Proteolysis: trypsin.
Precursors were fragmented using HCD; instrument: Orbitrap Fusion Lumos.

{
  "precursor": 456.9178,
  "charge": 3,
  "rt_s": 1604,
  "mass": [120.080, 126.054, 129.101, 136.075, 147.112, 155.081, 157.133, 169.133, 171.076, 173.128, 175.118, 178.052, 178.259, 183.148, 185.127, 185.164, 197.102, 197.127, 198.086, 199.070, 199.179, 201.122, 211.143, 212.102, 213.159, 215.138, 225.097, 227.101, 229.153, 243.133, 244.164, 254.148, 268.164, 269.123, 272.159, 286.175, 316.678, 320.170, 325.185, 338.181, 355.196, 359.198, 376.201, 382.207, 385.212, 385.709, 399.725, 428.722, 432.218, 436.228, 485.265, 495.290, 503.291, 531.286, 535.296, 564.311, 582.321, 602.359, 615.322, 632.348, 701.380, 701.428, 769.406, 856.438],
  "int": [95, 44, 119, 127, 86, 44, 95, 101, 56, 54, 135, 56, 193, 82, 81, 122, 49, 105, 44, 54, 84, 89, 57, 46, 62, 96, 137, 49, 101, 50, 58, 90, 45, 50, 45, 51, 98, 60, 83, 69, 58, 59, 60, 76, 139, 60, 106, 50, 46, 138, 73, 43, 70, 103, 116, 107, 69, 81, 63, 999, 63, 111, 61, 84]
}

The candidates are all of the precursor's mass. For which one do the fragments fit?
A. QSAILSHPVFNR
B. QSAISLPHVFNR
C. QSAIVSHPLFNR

A. Matched b and y fragment ions: 9 for A, 6 for B and 3 for C.

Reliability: confident
Explained peaks:
y1 175.118
y3 436.228
y4 535.296
y5 632.348
y5 2+ 316.678
y6 769.406
y7 856.438
y7 2+ 428.722
y8 2+ 485.265
y5-NH3 615.322
b2-H2O 198.086
b2-NH3 199.070
b3-H2O 269.123
b4-H2O 382.207
b5-H2O 495.290
b6-H2O 582.321
int(SAI-H2O) 254.148
int(SAI) 272.159
int(LSH-H2O) 320.170
int(LSH) 338.181
imm(F) 120.080